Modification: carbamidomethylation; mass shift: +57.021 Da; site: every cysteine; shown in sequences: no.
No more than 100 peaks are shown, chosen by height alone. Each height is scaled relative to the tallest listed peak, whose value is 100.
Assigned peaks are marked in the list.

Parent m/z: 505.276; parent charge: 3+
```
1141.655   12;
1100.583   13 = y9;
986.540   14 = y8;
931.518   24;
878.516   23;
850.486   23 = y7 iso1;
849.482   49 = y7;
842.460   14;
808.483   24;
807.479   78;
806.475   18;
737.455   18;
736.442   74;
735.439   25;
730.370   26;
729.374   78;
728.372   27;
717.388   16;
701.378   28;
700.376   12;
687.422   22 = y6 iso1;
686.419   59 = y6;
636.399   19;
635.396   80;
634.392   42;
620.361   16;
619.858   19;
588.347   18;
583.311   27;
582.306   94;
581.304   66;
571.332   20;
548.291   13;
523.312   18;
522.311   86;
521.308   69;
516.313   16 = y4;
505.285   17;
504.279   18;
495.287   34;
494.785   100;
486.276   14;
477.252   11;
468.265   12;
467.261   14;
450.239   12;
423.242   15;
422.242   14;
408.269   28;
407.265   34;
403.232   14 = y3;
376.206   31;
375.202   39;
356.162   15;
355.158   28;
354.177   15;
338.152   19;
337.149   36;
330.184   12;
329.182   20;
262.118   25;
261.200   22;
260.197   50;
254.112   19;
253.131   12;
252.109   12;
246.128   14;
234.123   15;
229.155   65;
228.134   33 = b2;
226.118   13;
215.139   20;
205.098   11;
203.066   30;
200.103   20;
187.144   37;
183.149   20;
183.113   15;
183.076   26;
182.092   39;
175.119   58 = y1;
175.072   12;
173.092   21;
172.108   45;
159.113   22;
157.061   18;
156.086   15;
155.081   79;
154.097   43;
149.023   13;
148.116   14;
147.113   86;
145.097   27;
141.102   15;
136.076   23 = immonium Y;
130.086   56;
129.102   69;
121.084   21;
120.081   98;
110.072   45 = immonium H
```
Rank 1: INSVNHYGLLIDR (very likely)
Intensity explained: 12%; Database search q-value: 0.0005; Precursor neutral mass: 1512.806 Da; Stretches of unproven order: I1-N2, S3-V4, G8-L9, I11-D12

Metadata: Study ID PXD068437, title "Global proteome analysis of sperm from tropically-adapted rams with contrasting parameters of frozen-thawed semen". Material from Ovis aries was analysed. The peptides come from proteins digested with trypsin. Instrument = Q Exactive Plus.